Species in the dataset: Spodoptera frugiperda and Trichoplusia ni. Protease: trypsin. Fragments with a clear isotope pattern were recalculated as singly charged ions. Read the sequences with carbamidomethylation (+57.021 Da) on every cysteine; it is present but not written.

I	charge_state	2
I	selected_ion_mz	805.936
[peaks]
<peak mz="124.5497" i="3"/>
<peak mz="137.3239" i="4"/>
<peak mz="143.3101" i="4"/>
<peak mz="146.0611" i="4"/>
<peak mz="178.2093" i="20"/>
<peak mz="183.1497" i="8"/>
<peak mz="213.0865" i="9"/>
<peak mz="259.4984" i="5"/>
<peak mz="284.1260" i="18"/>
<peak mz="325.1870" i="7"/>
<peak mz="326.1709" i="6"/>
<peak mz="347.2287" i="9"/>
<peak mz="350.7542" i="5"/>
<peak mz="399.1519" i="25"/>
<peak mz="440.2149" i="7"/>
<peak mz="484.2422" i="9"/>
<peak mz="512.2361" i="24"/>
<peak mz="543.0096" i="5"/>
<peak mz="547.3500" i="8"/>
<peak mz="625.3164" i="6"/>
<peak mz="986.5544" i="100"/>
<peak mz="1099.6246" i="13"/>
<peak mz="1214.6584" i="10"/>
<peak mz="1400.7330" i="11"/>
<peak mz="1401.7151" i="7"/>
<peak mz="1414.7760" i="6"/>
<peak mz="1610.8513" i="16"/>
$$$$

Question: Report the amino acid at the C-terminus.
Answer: K, lysine.

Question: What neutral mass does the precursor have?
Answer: Evaluating 2 × (m/z − 1.00728) gives 1609.857 Da.

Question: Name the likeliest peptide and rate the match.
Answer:
#1 LPDADLPNLDSISLK | 99%

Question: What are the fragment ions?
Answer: 347.23 is y3 | 547.35 is y5 | 986.55 is y9 | 1099.62 is y10 | 1214.66 is y11 | 1400.73 is y13 | 326.17 is b3 | 512.24 is b5 | 625.32 is b6 | 183.15 is a2 | 484.24 is a5 | 213.09 is internal PD | 284.13 is internal PDA | 325.19 is internal LPN | 399.15 is internal PDAD | 440.21 is internal DLPN

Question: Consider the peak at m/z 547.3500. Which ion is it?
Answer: The peak at m/z 547.3500 comes from y5, that is, the last 5 residues (SISLK), charge 1+.

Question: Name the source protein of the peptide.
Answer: ubiquitinyl hydrolase 1 (LOC113494204, A0A7E5VJ52, Trichoplusia ni), residues 988 to 1002.